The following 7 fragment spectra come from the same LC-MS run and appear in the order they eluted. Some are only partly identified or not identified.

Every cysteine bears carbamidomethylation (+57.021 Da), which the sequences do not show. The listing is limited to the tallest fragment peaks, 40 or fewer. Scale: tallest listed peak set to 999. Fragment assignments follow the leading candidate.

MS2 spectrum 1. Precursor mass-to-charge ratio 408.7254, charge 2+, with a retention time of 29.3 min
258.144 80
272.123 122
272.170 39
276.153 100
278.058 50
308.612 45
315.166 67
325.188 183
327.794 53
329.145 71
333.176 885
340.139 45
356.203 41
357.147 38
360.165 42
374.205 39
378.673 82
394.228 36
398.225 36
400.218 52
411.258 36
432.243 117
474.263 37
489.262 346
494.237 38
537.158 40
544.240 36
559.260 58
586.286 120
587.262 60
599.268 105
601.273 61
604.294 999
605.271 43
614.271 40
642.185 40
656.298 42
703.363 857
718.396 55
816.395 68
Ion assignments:
258.14,y2-H2O
272.12,VDG internal
276.15,y2
315.17,y3-H2O
329.15,DGVG internal
333.18,y3
400.22,p-NH3²⁺
432.24,y4
489.26,y5
586.29,y6-H2O
587.26,y6-NH3
604.29,y6
703.36,y7
Interpretation: IVDGVGEK (0.99)

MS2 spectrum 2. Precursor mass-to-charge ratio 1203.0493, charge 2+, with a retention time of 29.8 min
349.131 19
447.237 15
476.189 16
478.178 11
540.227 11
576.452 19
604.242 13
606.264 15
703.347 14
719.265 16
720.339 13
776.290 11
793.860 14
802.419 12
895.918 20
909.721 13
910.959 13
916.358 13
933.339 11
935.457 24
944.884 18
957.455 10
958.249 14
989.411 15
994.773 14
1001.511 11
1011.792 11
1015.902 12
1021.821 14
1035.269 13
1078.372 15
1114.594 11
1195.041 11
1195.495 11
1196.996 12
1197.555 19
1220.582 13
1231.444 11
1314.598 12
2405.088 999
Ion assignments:
476.19,b4
604.24,b5
703.35,y6
719.27,b6
776.29,b7
802.42,y7
1001.51,y9
Interpretation: AM(ox)EQQN(deam)GTTLTPDQAVEQGVDR (0.85); else anything else (0.15)

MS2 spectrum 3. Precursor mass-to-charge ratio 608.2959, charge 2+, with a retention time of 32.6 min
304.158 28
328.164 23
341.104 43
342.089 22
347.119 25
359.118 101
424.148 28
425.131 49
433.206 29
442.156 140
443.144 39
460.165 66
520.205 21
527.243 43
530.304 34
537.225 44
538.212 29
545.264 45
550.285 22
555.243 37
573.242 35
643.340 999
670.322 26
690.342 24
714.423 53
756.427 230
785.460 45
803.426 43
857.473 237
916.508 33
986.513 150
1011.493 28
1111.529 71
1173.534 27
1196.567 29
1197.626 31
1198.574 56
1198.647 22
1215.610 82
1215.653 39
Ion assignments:
304.16,y2
341.10,b3-H2O
342.09,b3-NH3
359.12,b3
433.21,y3
442.16,b4-H2O
443.14,b4-NH3
460.17,b4
555.24,b5-H2O
573.24,b5
643.34,y5
756.43,y6
857.47,y7
986.51,y8
Interpretation: NDETLPLEER (0.99)

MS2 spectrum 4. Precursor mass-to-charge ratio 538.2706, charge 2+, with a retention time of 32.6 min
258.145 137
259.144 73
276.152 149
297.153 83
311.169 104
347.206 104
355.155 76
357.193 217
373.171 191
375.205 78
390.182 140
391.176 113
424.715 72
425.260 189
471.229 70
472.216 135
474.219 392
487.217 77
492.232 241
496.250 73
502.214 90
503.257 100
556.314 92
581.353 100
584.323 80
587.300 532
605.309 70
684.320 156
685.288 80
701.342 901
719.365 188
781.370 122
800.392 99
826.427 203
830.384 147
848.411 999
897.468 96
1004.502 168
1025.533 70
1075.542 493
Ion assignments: no assignments
Interpretation: unassigned

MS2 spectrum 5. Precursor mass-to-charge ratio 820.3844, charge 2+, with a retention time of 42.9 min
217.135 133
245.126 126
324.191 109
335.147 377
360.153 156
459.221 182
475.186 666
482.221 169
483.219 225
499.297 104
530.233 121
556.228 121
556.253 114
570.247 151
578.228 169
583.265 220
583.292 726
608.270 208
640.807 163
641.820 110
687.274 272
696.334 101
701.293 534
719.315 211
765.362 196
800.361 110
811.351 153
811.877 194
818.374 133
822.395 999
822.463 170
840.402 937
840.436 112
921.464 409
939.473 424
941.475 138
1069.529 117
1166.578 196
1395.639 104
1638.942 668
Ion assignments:
217.14,a2
245.13,PF internal
335.15,y2
360.15,b3
459.22,DPFV internal
475.19,b4
482.22,y3
583.27,y4
583.29,y10²⁺
640.81,y11²⁺
701.29,b6-H2O
719.32,b6
765.36,y6
800.36,b7-H2O
811.88,p-NH3²⁺
818.37,b7
822.40,y7
921.46,y8
1395.64,y12
Interpretation: IMDDPFVGS(-h2o)LTFCR (0.85); else anything else (0.15)

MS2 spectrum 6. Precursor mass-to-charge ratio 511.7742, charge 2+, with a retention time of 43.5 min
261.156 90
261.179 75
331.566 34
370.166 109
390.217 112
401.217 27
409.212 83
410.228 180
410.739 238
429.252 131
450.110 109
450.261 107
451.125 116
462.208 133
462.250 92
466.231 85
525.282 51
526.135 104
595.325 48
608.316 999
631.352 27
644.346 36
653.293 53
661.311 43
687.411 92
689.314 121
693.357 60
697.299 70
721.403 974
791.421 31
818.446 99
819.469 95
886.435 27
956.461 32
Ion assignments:
390.22,y3
401.22,y7-NH3²⁺
429.25,PIFA internal
608.32,y5
721.40,y6
818.45,y7
Interpretation: GFPIFAWGK (0.90)

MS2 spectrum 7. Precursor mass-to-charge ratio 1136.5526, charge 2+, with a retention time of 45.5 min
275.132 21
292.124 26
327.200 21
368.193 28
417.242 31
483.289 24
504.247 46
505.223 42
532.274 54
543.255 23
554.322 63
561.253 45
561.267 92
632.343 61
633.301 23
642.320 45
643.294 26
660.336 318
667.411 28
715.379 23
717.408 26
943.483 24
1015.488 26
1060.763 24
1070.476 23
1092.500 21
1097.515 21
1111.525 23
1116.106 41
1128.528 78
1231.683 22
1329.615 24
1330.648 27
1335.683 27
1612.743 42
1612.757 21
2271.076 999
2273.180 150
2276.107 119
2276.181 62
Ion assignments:
504.25,b4
505.22,y5
543.26,b5-H2O
561.27,b5
632.34,a6
642.32,b6-H2O
660.34,b6
943.48,b9
1329.62,y12
1612.76,y15
Interpretation: FVEQGVPSVFLMTGFQN(deam)GGEK (0.40); else anything else (0.60)

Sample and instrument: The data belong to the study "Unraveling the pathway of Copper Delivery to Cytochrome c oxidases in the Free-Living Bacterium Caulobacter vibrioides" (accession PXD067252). The sample under study is from Caulobacter vibrioides NA1000. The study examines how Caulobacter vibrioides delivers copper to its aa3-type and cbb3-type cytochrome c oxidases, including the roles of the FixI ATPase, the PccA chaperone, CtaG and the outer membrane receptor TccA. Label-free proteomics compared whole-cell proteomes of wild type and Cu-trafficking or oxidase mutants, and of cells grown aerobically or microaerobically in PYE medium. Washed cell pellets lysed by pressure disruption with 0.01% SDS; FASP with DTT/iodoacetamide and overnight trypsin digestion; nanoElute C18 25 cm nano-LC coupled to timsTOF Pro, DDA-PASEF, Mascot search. Conditions of this sample: strain: NA1000; material: whole cells. Proteolysis was carried out with trypsin. Which instrument? timsTOF Pro.